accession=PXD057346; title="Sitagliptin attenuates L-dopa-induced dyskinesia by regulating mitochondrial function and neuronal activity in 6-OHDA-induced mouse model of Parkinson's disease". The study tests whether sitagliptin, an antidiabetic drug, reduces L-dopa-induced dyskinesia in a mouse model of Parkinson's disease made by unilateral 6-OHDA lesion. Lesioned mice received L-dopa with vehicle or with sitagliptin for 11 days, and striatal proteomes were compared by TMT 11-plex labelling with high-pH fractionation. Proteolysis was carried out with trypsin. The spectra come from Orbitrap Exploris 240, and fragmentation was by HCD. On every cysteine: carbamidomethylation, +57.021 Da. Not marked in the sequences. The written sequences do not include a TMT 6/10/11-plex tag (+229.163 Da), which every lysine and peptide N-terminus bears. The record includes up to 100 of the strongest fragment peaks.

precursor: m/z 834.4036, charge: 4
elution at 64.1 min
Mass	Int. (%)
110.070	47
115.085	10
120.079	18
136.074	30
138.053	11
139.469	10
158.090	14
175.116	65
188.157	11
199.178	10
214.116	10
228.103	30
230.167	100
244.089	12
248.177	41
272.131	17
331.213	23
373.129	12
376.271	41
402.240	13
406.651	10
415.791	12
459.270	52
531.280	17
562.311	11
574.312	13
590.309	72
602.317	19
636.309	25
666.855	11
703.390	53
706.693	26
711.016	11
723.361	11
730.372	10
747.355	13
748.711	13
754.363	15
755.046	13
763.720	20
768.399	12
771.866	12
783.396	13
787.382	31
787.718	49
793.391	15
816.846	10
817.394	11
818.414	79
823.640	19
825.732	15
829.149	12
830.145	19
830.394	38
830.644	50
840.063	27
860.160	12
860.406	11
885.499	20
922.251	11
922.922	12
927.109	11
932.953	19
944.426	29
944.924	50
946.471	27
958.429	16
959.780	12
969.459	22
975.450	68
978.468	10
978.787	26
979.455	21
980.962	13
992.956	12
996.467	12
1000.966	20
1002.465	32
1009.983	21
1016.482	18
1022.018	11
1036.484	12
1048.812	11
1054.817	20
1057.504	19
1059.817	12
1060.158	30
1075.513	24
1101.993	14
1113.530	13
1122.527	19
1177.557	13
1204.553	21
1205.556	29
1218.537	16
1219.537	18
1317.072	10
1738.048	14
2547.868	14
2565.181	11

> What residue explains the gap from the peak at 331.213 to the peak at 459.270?
Measured gap 128.057 versus residue mass 128.059: a match to glutamine (Q).

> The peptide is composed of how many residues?
26 residues in total.

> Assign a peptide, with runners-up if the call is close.
TQMLDQEELLASTRRDQDNMQAELNR
Match confidence: 99%

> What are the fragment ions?
y1	175.116
y3	402.240
y4	531.280
y5	602.317
y6	730.372
y8	975.450
y10	1218.537
y18 3+	711.016
b1	331.213
b2	459.270
b3	590.309
b4	703.390
b5	818.414
b6	946.471
b7	1075.513
b8	1204.553
b18 3+	787.382
y1-NH3	158.090
y2-NH3	272.131
y8-NH3	958.429
y16-NH3 2+	944.426
y17-NH3 2+	1000.966
b7-H2O	1057.504
a3	562.311
prec-NH3 4+	830.145
int. DQE	373.129
tag ion	230.167
b18 3+ isotope	787.718
prec-NH3 4+ isotope	830.394
prec-NH3 4+ 2nd isotope	830.644
y16-NH3 2+ isotope	944.924
b8 isotope	1205.556
y10 isotope	1219.537